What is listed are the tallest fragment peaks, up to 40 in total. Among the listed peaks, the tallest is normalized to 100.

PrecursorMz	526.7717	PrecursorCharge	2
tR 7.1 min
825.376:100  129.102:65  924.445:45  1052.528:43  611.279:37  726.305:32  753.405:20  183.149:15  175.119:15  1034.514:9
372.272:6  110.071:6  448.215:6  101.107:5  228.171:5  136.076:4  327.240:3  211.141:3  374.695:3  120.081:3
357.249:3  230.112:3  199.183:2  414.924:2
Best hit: KVVDYSGER
Confidence: 0.99
PTMs: none; Molecular formula: C45H73N13O16; Precursor mass error: -0.9 ppm; Cleavages seen: 6 of 8; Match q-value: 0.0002; Protein: Protein disulfide-isomerase (EOD39_0113, A0A444UQJ4); Order not fixed by the main ion series: S6-E8
Marked peaks:
825.376:100[y7]  129.102:65[n/a]  924.445:45[y8]  1052.528:43[n/a]  611.279:37[y5]  726.305:32[y6]  753.405:20[n/a]  183.149:15[n/a]  175.119:15[y1]  1034.514:9[n/a]
372.272:6[n/a]  110.071:6[n/a]  448.215:6[y4]  101.107:5[a1]  228.171:5[b2]  136.076:4[imm(Y)]  327.240:3[b3]  211.141:3[b2-NH3]  374.695:3[n/a]  120.081:3[n/a]
357.249:3[n/a]  230.112:3[n/a]  199.183:2[n/a]  414.924:2[n/a]

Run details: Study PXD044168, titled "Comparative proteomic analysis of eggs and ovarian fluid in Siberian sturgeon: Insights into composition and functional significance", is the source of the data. The sample was taken from Acipenser baerii. The peptides result from digestion with trypsin. Mass spectrometer used: Orbitrap Exploris 480.